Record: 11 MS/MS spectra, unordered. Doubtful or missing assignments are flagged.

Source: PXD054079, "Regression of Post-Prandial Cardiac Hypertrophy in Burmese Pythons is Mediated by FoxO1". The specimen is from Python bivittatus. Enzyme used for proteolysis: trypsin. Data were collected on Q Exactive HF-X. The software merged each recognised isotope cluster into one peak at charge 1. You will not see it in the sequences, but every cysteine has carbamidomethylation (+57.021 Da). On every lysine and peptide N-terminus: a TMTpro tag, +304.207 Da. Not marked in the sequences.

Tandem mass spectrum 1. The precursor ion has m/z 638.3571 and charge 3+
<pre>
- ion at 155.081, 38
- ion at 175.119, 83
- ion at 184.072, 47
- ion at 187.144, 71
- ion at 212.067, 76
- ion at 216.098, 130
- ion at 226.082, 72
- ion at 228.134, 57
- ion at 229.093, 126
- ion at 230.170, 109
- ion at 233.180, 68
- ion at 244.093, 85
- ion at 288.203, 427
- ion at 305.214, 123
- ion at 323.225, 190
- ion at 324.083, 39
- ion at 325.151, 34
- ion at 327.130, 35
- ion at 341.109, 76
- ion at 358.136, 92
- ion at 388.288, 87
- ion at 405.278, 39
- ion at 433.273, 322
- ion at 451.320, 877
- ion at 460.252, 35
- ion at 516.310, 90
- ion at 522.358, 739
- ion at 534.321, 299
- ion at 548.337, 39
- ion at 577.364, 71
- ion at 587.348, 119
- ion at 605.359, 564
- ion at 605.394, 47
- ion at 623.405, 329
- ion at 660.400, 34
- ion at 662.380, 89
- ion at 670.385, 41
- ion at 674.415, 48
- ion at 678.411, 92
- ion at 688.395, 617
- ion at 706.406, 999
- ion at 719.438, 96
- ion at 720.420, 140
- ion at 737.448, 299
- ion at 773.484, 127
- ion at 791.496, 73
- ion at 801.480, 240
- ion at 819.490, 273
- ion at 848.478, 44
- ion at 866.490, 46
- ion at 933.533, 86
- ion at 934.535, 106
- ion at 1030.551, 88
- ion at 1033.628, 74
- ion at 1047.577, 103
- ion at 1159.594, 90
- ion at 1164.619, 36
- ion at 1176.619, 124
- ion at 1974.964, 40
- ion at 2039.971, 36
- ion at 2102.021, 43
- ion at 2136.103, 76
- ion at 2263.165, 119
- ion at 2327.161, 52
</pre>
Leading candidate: QTATINNENTAK (99%)
Error: -0.9 ppm
Annotation: 706.41 b4; 451.32 y1; 522.36 y2; 688.40 b4-H2O; 605.36 b3; 623.41 y3; 433.27 b1; 534.32 b2; 737.45 y4; 819.49 b5; 801.48 b5-H2O; 720.42 y4-NH3; 216.10 internal-NT; 229.09 internal-NN; 1176.62 b8; 305.21 whole tag; 587.35 b3-H2O; 1047.58 b7; 719.44 y4-H2O; 678.41 a4; 358.14 internal-NNE; 516.31 b2-H2O; 1159.59 b8-NH3; 1030.55 b7-NH3; 933.53 b6; 244.09 internal-NE; 791.50 a5; 226.08 internal-NE-H2O; 577.36 a3; 228.13 internal-IN; 605.39 y3-H2O; 866.49 y5; 848.48 y5-H2O; 405.28 a1

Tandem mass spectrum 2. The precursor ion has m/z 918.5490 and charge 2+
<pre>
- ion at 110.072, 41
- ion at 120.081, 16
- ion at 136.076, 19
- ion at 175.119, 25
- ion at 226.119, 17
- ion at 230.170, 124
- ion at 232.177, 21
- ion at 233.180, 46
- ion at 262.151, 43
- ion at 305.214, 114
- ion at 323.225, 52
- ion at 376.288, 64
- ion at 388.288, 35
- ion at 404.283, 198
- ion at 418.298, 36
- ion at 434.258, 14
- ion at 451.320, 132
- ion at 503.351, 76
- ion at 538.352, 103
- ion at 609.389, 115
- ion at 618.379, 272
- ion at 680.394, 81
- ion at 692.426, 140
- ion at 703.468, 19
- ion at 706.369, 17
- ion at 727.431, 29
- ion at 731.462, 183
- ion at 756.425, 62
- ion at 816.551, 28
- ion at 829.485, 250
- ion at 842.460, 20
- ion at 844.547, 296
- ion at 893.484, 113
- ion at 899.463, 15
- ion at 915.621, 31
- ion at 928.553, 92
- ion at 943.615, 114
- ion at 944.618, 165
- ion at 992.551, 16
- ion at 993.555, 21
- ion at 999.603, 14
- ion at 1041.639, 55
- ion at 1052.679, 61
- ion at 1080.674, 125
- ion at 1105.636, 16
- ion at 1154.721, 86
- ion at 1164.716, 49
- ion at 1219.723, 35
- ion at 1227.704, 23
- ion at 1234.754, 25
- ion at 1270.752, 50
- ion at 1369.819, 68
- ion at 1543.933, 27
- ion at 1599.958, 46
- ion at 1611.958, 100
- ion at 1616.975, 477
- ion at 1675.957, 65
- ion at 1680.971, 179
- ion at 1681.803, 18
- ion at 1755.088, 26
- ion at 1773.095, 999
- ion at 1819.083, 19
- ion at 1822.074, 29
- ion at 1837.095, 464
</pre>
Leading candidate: VVDLLVHM(ox)ASK (99%)
Error: -0.1 ppm
Annotation: 844.55 b5; 618.38 b3; 829.49 y5-CH4SO; 404.28 b1; 731.46 b4; 692.43 y4-CH4SO; 451.32 y1; 1080.67 b7; 609.39 y3; 943.62 b6; 305.21 whole tag; 893.48 y5; 538.35 y2; 928.55 y6-CH4SO; 1154.72 y8-CH4SO; 503.35 b2; 376.29 a1; 756.43 y4; 1052.68 a7; 1041.64 y7-CH4SO; 110.07 H immonium; 915.62 a6; 816.55 a5; 1234.75 b9-CH4SO; 1227.70 b8; 703.47 a4; 1105.64 y7; 992.55 y6

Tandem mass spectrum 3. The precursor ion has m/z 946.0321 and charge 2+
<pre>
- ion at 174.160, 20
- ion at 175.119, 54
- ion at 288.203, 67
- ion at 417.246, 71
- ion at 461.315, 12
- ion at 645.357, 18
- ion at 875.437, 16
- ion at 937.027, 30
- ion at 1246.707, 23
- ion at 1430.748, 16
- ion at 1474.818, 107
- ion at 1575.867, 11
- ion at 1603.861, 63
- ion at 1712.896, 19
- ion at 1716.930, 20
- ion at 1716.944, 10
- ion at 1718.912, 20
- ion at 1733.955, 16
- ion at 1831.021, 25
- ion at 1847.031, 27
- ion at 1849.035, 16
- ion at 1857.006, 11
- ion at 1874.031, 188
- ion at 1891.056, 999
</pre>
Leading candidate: RNTLLQSELDELR (90%)
Error: +0.1 ppm
Annotation: 1891.06 p; 1474.82 b10; 417.25 y3; 288.20 y2; 1603.86 b11; 175.12 y1; 937.03 p-H2O 2+; 1246.71 b8; 645.36 y5; 1430.75 y12; 461.32 b1; 1575.87 a11; 1716.94 b12

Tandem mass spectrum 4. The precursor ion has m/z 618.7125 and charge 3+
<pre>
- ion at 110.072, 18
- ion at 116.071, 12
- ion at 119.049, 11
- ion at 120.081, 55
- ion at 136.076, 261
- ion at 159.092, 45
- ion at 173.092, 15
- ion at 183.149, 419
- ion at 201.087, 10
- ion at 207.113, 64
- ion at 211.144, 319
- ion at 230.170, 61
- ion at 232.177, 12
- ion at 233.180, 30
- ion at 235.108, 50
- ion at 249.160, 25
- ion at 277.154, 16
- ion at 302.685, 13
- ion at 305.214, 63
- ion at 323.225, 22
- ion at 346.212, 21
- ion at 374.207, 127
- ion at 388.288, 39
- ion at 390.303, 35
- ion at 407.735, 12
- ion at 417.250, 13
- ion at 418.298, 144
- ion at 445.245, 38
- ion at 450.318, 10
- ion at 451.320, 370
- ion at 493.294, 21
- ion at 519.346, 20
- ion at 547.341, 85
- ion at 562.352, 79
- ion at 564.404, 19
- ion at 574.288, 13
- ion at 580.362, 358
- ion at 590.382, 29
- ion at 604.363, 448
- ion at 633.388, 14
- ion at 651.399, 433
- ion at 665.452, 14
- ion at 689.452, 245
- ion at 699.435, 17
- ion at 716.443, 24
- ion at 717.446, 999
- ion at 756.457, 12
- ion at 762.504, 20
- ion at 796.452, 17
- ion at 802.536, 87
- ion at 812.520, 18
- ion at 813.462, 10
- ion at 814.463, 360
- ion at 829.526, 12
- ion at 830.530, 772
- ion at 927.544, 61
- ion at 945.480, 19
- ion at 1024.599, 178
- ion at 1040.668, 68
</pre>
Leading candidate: LEGLIPLYAEK (99%)
Error: -0.1 ppm
Annotation: 717.45 b4; 830.53 b5; 604.36 b3; 651.40 y3; 183.15 internal-IP-CO; 451.32 y1; 814.46 y4; 580.36 y2; 211.14 internal-IP; 136.08 Y immonium; 689.45 a4; 1024.60 y6; 418.30 b1; 374.21 internal-PLY; 802.54 a5; 547.34 b2; 562.35 y2-H2O; 1040.67 b7; 207.11 internal-YA-CO; 305.21 whole tag; 927.54 y5; 235.11 internal-YA; 445.25 internal-PLYA; 390.30 a1; 249.16 internal-LY-CO; 519.35 a2; 812.52 b5-H2O; 796.45 y4-H2O; 699.44 b4-H2O; 277.15 internal-LY; 173.09 internal-AE-CO; 633.39 y3-H2O; 574.29 internal-PLYAE; 407.74 y4 2+; 201.09 internal-AE

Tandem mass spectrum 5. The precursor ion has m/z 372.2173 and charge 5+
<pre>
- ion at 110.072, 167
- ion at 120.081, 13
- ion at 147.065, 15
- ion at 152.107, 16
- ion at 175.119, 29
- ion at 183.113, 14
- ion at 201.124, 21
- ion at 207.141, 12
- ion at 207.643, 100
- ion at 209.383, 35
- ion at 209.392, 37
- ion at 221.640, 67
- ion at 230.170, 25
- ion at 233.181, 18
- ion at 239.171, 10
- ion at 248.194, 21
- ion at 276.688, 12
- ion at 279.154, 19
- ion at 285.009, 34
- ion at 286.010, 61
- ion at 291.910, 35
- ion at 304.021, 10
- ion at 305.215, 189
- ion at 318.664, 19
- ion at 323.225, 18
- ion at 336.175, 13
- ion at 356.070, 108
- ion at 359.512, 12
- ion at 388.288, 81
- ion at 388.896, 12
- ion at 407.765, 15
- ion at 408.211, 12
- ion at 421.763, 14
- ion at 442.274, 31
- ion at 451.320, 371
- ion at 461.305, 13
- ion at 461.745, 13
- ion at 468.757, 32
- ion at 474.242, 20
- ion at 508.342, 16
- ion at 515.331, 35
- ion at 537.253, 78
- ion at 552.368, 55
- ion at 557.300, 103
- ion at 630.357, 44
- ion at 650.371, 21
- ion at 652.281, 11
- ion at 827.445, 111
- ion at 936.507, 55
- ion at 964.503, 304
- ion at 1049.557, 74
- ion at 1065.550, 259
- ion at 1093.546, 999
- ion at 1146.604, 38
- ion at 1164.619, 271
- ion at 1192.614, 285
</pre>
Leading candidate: no confident match

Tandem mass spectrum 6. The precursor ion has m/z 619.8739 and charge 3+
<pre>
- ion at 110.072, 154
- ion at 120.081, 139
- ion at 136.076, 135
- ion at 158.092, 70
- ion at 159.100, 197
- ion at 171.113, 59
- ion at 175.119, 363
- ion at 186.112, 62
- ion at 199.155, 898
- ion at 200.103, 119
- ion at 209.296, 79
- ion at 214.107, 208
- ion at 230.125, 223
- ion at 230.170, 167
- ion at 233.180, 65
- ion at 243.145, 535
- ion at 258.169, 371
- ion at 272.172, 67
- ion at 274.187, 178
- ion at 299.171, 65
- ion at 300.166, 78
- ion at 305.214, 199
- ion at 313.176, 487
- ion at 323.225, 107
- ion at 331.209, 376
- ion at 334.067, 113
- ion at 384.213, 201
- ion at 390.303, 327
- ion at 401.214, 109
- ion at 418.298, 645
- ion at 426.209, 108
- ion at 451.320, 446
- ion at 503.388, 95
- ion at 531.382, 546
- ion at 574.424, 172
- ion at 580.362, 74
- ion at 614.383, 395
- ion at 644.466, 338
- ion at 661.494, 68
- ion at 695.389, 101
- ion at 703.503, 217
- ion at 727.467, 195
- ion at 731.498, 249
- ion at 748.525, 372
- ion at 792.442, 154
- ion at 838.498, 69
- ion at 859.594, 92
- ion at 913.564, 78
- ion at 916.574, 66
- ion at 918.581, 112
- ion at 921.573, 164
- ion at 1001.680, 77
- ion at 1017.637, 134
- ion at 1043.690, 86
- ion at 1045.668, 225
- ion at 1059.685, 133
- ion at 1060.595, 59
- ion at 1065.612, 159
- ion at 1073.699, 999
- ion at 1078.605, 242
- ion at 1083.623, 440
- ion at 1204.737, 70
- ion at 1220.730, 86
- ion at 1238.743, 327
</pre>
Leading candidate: not identified

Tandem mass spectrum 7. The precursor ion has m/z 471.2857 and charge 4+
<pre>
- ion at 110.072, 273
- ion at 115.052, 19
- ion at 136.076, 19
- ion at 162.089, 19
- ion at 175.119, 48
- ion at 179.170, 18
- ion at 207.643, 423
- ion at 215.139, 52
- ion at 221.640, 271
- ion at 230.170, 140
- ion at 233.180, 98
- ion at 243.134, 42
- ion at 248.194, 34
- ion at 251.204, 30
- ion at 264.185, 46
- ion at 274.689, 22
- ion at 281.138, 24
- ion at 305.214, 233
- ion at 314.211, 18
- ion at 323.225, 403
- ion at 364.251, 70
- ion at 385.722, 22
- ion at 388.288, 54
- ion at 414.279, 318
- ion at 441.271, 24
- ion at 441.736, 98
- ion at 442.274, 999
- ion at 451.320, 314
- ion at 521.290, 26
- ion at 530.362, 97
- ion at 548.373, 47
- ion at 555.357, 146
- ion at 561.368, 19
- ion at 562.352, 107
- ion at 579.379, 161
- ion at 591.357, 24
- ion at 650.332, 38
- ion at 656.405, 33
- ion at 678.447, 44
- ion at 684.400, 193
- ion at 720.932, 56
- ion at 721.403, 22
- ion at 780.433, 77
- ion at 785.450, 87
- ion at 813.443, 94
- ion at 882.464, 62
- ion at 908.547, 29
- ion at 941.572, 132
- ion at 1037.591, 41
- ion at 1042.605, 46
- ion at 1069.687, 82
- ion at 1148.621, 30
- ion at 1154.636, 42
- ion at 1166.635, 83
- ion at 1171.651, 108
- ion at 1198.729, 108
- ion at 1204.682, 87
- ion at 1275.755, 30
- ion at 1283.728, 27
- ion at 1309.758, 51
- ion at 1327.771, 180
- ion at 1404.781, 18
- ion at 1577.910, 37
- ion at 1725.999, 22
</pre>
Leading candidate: unassigned

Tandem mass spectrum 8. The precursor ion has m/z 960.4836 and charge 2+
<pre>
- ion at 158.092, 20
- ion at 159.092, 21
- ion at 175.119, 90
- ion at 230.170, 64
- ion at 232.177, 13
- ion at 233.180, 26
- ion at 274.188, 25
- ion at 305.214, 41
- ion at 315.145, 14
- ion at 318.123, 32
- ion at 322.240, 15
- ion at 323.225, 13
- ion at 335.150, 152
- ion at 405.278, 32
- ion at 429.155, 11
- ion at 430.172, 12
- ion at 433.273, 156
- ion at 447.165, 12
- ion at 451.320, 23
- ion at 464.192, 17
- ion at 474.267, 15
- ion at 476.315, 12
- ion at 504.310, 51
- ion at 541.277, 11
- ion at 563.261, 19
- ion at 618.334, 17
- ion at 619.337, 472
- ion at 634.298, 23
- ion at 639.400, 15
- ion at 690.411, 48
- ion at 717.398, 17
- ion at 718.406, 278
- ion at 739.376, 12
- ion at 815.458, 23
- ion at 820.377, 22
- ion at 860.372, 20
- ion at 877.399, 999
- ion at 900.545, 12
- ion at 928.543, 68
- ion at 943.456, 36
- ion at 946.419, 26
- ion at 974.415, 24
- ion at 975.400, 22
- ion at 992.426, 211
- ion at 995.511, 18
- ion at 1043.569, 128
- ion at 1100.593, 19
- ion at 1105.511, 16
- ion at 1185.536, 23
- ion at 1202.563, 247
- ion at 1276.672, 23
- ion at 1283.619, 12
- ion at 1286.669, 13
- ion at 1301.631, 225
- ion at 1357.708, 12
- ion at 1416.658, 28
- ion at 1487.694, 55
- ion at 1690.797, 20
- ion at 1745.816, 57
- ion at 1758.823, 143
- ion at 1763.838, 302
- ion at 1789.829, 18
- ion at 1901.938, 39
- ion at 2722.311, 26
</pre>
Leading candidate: unidentified

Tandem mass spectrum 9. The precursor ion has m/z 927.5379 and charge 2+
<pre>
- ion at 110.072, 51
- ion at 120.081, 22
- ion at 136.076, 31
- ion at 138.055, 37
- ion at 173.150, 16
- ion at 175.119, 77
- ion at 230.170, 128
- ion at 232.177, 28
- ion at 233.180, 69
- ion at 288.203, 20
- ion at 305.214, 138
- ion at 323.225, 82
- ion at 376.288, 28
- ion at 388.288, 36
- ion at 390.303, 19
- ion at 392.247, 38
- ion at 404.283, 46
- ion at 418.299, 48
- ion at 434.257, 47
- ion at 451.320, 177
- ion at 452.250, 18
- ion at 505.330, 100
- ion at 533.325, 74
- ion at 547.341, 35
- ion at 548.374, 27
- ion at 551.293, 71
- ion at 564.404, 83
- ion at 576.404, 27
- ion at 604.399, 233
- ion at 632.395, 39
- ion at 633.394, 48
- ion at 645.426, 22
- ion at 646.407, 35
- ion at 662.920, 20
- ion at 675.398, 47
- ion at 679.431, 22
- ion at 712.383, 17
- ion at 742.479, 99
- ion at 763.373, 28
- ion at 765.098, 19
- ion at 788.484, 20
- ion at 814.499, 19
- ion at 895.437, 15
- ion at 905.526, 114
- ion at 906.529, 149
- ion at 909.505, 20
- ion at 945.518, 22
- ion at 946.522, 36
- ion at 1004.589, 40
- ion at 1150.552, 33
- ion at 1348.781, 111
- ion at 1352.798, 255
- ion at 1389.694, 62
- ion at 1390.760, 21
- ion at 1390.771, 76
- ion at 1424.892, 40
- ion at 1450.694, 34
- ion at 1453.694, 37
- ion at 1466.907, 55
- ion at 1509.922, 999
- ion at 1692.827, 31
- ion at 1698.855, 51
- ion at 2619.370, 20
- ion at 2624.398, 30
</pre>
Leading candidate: no peptide assigned

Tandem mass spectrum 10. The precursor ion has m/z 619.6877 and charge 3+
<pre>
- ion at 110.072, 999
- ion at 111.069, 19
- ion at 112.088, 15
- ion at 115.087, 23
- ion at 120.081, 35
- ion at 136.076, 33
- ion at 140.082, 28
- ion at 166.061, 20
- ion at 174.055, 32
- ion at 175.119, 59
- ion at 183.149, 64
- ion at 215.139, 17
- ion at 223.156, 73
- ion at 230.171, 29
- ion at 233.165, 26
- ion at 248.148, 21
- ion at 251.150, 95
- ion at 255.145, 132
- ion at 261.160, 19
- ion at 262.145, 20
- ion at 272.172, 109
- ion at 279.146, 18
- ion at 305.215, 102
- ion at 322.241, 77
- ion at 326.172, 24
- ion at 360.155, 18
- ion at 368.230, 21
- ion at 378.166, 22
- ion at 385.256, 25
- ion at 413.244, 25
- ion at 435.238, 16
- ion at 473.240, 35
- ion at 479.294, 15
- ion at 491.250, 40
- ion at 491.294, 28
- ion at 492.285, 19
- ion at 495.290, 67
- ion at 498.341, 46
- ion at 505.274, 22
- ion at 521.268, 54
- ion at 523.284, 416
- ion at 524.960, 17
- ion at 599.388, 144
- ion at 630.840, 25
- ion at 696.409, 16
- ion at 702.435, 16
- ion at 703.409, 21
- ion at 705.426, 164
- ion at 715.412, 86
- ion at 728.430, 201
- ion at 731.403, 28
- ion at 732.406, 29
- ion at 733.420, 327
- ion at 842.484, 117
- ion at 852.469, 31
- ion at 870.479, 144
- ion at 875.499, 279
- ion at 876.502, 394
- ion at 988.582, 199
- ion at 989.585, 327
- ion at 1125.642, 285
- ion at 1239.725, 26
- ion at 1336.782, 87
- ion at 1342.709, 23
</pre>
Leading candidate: no peptide assigned

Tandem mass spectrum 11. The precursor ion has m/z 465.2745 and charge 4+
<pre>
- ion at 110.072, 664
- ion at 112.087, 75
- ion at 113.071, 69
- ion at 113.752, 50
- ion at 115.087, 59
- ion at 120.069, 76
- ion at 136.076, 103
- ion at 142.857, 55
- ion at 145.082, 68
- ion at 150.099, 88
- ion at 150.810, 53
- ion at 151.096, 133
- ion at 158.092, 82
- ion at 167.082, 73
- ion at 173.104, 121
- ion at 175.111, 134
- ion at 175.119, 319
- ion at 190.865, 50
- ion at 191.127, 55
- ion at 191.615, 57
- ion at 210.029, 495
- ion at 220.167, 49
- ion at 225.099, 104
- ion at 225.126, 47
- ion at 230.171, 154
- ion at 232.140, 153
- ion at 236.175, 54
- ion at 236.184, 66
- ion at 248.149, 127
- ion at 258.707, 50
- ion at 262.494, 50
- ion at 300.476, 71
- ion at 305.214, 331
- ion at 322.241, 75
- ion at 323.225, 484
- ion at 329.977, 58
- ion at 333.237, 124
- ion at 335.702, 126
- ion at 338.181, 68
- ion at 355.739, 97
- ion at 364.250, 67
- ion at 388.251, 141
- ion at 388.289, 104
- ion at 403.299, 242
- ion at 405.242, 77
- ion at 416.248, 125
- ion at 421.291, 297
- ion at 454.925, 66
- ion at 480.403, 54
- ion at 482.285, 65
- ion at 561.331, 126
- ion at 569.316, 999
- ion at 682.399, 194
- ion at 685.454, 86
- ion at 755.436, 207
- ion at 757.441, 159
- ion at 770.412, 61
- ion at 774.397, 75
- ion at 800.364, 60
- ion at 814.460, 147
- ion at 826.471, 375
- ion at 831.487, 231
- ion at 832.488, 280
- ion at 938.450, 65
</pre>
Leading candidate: unknown